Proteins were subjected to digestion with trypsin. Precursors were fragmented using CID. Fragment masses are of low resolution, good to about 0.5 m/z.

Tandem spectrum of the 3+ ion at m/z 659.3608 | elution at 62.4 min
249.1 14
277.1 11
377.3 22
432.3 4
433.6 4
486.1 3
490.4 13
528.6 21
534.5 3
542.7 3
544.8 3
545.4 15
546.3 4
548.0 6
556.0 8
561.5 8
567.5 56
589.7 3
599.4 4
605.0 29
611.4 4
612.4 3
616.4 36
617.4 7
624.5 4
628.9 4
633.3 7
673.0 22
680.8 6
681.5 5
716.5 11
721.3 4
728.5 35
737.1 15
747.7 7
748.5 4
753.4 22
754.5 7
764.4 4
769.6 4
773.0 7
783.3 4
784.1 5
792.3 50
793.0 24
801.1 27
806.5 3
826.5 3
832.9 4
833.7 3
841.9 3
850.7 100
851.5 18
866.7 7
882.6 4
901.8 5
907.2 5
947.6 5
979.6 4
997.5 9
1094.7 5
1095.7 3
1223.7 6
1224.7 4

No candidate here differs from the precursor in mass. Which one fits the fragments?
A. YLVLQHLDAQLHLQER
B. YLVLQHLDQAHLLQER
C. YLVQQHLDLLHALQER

Answer: C (YLVQQHLDLLHALQER). The b and y ion matches total 14 for A, 17 for B and 27 for C.

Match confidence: almost certain
Peak identities: 850.7 = y14(2+), 567.5 = y14(3+), 616.4 = y5, 801.1 = y13(2+), 673.0 = y11(2+), 753.4 = y6, 377.3 = y6(2+), 528.6 = y13-H2O(3+) or y13-NH3(3+), 545.4 = y4, 737.1 = y12(2+), 249.1 = a2, 490.4 = y8(2+) or b8-H2O(2+), 277.1 = b2, 716.5 = b12(2+), 997.5 = b8, 556.0 = b9(2+), 617.4 = y5 13C, 754.5 = y6 13C, 773.0 = b13(2+), 1223.7 = b10, 548.0 = y9(2+), 680.8 = b11(2+), 1094.7 = y9, 907.2 = y15(2+), 1224.7 = b10 13C, 546.3 = y4 13C, 979.6 = y8, 432.3 = y3, 769.6 = b6, 882.6 = b7, 1095.7 = y9 13C